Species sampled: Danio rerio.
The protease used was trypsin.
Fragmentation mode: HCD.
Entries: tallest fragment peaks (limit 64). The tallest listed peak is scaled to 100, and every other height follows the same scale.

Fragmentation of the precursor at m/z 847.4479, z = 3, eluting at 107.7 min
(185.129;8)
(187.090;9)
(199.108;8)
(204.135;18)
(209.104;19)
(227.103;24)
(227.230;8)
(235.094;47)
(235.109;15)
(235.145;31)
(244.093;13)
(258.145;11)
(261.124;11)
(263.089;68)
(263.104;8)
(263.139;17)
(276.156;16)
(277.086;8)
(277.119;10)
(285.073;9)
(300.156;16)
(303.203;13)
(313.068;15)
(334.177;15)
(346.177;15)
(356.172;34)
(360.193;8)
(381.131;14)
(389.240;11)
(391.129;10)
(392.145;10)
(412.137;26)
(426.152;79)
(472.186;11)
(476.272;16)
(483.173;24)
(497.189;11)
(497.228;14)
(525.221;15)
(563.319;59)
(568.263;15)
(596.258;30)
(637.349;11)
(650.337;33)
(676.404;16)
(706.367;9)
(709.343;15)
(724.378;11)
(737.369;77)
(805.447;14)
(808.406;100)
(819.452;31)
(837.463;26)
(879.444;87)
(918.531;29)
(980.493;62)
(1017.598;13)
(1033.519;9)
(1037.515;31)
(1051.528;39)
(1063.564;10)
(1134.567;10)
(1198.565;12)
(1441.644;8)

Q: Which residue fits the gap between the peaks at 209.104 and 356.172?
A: The gap equals 147.068 and corresponds to phenylalanine (F), which has a residue mass of 147.068.

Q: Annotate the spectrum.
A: 204.135: y2, 209.104: b2, 303.203: y3, 356.172: b3, 360.193: internal PYV, 472.186: internal PEMN, 563.319: y5, 637.349: b6, 676.404: y6, 706.367: b7-18, 724.378: b7, 805.447: y7, 819.452: b8-18, 837.463: b8, 918.531: y8, 1017.598: y9, 1063.564: b10

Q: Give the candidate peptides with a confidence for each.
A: AHFPLASIPEMNSQVLELPYVGK - confident, 99%

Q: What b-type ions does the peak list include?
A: b2, b3, b6, b7, b8 and b10.

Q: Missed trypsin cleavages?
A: Missed cleavages: none.

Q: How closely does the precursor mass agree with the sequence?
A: Theoretical m/z 847.4454; mass error +2.9 ppm.

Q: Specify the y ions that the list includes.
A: y2, y3, y5, y6, y7, y8 and y9.